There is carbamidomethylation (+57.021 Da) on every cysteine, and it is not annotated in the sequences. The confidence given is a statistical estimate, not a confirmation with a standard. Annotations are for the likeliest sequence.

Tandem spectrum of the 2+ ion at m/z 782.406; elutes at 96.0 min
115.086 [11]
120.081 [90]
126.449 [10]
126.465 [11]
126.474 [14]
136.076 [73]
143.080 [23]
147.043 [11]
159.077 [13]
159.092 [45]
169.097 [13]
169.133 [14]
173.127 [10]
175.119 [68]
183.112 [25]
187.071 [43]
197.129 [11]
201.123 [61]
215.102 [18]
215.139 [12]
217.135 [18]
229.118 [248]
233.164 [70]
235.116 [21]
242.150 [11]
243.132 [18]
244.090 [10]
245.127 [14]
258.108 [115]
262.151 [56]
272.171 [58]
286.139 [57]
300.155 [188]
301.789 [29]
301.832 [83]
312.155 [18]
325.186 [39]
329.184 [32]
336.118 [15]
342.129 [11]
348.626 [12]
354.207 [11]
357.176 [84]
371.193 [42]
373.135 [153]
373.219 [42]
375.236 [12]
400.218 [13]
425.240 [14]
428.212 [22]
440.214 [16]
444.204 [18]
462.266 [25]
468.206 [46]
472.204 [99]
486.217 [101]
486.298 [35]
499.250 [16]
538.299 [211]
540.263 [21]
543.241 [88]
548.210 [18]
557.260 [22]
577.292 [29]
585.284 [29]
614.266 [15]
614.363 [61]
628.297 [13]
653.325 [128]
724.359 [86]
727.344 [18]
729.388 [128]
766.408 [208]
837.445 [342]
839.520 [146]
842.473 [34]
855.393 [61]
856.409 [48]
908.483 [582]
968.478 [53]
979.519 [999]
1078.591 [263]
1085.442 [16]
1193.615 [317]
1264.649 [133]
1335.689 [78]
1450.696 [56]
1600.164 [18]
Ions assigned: y(1)+ at 175.119; y(2)+ at 262.151; y(3)+ at 375.236; y(4)+ at 538.299; y(5)+ at 653.325; y(6)+ at 766.408; y(7)+ at 837.445; y(8)+ at 908.483; y(9)+ at 979.519; y(10)+ at 1078.591; y(11)+ at 1193.615; y(12)+ at 1264.649; y(13)+ at 1335.689; b(2)+ at 229.118; b(3)+ at 300.155; b(4)+ at 371.193; b(5)+ at 486.217; b(6)+ at 585.284; y(2)-NH3+ at 245.127; b(5)-H2O+ at 468.206; a(2)+ at 201.123; int AA-CO at 115.086; int AA at 143.080; int DA-CO at 159.077; int DA at 187.071; int DV at 215.102; int VAA at 242.150; int DAA at 258.108; int ADV at 286.139; int AADV at 357.176; int DAAD at 373.135; imm(Y) at 136.076
Potential peptides: {"IDAADVAAALDYLSR": "99%"}
Modified residues: none; Elemental formula: C68H110N18O24; Calculated mass: 1562.7940 Da; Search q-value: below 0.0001; From protein: Protein-tyrosine-phosphatase (SMACR_08874, A0A8S8ZGP9); Species: Sordaria macrospora

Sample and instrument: The sample under study is from Sordaria macrospora. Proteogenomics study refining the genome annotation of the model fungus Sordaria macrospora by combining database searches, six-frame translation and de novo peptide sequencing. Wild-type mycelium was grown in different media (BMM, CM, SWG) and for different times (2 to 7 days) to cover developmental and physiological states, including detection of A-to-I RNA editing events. Conditions of this sample: strain: R19027 (wild type); genotype: wild type; genome: PRJNA391581; material: mycelium; time: 7 days; medium: BMM liquid medium; method: trypsin digestion, pH 8. Peptides were generated by digestion with trypsin.